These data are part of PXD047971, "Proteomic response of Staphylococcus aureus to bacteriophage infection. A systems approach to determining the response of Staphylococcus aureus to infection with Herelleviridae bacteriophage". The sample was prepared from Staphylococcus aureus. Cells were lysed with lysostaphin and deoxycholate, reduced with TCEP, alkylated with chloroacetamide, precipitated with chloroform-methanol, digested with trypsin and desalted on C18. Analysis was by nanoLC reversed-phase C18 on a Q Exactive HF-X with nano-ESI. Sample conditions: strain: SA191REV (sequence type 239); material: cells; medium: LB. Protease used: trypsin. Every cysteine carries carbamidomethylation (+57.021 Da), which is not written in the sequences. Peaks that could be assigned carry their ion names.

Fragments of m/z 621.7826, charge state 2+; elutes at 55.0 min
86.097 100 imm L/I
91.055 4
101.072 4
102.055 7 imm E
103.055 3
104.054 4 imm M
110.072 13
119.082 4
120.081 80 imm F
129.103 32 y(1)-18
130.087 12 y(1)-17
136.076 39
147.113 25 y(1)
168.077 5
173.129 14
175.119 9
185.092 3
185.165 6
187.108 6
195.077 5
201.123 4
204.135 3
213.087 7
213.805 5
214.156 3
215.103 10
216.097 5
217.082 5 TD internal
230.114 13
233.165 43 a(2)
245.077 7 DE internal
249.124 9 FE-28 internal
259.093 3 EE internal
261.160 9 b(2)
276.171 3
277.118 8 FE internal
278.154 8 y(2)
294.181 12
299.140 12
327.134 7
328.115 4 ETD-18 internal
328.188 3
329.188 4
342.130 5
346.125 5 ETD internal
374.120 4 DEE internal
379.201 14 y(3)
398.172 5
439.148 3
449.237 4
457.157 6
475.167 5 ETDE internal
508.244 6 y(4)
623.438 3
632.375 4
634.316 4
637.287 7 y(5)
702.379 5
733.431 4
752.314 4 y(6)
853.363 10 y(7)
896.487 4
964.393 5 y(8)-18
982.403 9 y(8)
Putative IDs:
1. IFETDEETMK (99%)
Matched intensity: 63%
Order taken from the database: I1-F2